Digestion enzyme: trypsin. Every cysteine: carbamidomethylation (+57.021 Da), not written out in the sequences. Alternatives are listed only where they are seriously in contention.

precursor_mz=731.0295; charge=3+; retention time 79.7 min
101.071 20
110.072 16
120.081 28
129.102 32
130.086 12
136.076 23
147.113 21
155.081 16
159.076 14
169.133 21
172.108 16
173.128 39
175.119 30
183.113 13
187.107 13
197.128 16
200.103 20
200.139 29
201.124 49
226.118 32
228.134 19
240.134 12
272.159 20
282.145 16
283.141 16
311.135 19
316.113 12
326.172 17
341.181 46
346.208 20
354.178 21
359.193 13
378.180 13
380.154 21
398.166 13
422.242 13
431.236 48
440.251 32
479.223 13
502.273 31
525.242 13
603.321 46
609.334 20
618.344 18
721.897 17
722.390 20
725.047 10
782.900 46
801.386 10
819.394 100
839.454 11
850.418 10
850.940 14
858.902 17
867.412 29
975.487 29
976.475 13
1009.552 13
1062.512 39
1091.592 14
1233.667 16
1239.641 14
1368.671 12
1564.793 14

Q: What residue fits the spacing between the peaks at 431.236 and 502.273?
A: Subtraction gives 71.037, which matches the residue mass of alanine (A) (71.037).

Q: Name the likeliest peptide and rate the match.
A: SLASVPQQNGFSGVSETAGAQR
P(correct): 0.99

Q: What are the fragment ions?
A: immonium Q (101.07), immonium F (120.08), internal AS (159.08), internal VP-CO (169.13), a2 (173.13), y1 (175.12), b2-H2O (183.11), internal SV (187.11), internal VP (197.13), b2 (201.12), internal PQ (226.12), b3 (272.16), b4-H2O (341.18), internal PQQ (354.18), b4 (359.19), y4 (431.24), b5-H2O (440.25), y5 (502.27), internal PQQNG (525.24), y6 (603.32), y8-H2O (801.39), y8 (819.39), y17-NH3++ (858.90), y17++ (867.41), y10 (975.49), y11 (1062.51)
Another precursor seems to contribute: QAGASVLPVETEAQEHVVAQK, charge 3, m/z 731.05; its peaks: y1 (147.11), b2 (200.10), y3 (346.21), y11 (1239.64), y12 (1368.67), y14 (1564.79)